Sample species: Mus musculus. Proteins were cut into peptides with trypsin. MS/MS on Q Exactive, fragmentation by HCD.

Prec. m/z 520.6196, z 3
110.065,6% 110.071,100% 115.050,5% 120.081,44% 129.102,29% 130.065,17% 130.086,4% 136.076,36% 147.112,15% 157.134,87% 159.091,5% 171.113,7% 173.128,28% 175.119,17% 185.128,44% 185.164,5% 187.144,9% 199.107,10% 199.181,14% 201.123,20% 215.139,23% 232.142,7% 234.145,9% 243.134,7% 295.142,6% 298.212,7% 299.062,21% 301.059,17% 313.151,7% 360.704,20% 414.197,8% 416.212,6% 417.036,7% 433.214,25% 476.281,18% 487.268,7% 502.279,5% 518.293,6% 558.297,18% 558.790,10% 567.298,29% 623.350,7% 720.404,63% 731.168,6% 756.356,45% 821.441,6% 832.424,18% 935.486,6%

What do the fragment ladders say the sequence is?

The precursor has m/z 520.6196 and charge 3+, which gives a neutral mass of 1558.837 Da.

y ions read from the C-terminal end; the starting point is water plus a proton (19.018):
y1 147.112: +128.094 = K
y2 234.145: +87.033 = S
y? 476.281: +242.136 = a gap consistent with E + L/I, or K + N
y? 623.350: +147.069 = F
y? 720.404: +97.054 = P
y? 821.441: +101.037 = T
y? 935.486: +114.045 = N
Gap from the last y ion to MH+: 624.36 = an unassigned stretch

From a start of one proton (1.007), the b ions read from the N-terminal end:
b2 185.128: +184.121 = a gap consistent with A + L/I
b3 298.212: +113.084 = L/I

Given the precursor mass, the b ion at 298.212 and the y ion at 935.486 break bonds that are 327.15 apart: an unassigned stretch

From these steps alone: [184.121]L[327.15]NTPF[242.136]SK. L = Leu or Ile.

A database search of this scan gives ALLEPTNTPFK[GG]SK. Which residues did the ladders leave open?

184.121 = AL (calculated 184.121)
327.15 = EPT (calculated 327.143)
242.136 = K[GG] (calculated 242.138)
The peptide's calculated mass is 1558.836 Da.

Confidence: 99%
Peak identities: imm. F (120.081), y1-H2O (129.102), y1-NH3 (130.086), y1 (147.112), a2 (157.134), internal PT-CO (171.113), b2 (185.128), internal PT (199.107), internal LE-CO (215.139), y2 (234.145), internal LE (243.134), internal PTN-H2O (295.142), b3 (298.212), internal PTN (313.151), y5^2+ (360.704), internal PTNT (414.197), y3 (476.281), internal PFK[GG] (487.268), y9-H2O^2+ (558.297), y9-NH3^2+ (558.790), y9^2+ (567.298), y4 (623.350), y5 (720.404), y6 (821.441), y7 (935.486)